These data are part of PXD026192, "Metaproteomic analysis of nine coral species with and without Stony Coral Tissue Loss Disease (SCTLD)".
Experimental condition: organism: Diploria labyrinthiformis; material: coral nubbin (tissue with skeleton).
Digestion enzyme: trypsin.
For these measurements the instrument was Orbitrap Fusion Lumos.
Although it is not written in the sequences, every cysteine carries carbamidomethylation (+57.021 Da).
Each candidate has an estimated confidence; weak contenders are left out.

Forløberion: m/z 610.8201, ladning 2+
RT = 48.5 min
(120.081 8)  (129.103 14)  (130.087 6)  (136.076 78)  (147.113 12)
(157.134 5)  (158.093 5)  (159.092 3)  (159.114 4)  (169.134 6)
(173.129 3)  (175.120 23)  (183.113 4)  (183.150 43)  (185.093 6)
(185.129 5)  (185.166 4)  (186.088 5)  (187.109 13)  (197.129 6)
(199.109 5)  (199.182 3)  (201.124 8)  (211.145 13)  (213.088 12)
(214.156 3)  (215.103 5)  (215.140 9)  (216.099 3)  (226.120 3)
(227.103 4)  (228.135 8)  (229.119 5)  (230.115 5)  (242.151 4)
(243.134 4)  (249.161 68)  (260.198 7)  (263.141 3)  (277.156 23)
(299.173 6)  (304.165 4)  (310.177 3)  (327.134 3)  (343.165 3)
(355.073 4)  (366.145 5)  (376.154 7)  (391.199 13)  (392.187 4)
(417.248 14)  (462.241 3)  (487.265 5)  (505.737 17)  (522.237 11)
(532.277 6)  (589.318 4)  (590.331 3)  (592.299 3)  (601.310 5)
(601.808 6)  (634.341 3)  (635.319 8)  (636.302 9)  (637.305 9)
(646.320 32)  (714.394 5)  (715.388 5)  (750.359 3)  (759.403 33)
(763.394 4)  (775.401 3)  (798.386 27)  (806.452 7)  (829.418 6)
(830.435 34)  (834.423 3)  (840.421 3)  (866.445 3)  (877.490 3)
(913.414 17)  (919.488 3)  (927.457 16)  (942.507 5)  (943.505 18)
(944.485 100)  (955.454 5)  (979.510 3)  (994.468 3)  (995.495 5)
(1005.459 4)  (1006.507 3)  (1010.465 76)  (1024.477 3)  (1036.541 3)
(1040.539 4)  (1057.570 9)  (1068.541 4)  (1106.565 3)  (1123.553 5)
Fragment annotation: {"y1+": 175.120, "y2+": 304.165, "y3+": 417.248, "y4+": 532.277, "y5+": 646.320, "y6+": 759.403, "y7+": 830.435, "y8+": 944.485, "y9+": 1057.570, "b2+": 277.156, "b3+": 391.199, "b4+": 462.241, "y1-NH3+": 158.093, "y8-NH3+": 927.457, "y9-NH3+": 1040.539, "a2+": 249.161, "int(AL-CO)": 157.134, "int(AL)": 185.129, "int(NA)": 186.088, "int(DI-CO)": 201.124, "int(IE-CO)": 215.140, "int(LN)": 228.135, "int(DI)": 229.119, "int(IE)": 243.134, "int(LNA)": 299.173, "int(LND)": 343.165, "imm. Y": 136.076}
Leading candidate: YLNALNDIER 99%
Elemental formula: C53H85N15O18 | Theoretical neutral mass: 1219.6197 Da | Intensity explained: 49% | Precursor neutral mass: 1219.626 Da